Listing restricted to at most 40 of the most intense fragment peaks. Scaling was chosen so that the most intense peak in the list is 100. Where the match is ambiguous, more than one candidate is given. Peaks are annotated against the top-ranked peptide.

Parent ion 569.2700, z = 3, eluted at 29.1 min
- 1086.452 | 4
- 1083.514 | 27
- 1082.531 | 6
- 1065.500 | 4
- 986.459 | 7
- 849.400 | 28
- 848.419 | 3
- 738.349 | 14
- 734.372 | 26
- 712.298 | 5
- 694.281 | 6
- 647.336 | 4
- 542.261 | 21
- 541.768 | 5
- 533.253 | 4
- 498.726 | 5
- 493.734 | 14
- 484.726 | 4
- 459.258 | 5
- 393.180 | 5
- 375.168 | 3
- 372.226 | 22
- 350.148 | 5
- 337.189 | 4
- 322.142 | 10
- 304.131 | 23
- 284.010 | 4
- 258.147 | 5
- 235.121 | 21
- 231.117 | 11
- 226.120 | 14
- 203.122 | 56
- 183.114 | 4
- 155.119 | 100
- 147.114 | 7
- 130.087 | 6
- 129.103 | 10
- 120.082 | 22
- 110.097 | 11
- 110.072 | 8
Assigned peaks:
* 147.114 = y1 +K
* 372.226 = y3 +PQ
* 459.258 = y4 +S
* 647.336 = y6 +ST
* 734.372 = y7 +S
* 849.400 = y8 +N(deam)
* 986.459 = y9 +H
* 493.734 = y9++
* 1083.514 = y10 +P
* 542.261 = y10++
* 738.349 = y14++
* 231.117 = b2 +VM
* 129.103 = y1-H2O
* 130.087 = y1-NH3
* 258.147 = y2-NH3
* 484.726 = y9-H2O++
* 1065.500 = y10-H2O
* 533.253 = y10-H2O++
* 203.122 = a2
* 226.120 = internal-PQ
* 235.121 = internal-PH
* 304.131 = internal-SSF-H2O
* 322.142 = internal-SSF
* 350.148 = internal-PHN(deam)
* 393.180 = internal-SSFA
* 110.072 = imm(H)
* 120.082 = imm(F)
Plausible peptides: {"VMSSFAPHN(deam)SSTSPQK": 0.99}
Modified residues: deamidation on N9; Precursor error: +6.1 ppm; Matched intensity: 71%; Protein match: Transcription factor SOX-5 (SOX5, P35711); Protein positions: 97-112; Organism: Homo sapiens; Measured neutral mass: 1704.788 Da

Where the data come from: organism=Homo sapiens. The digest was prepared with trypsin. Dissociation method: HCD.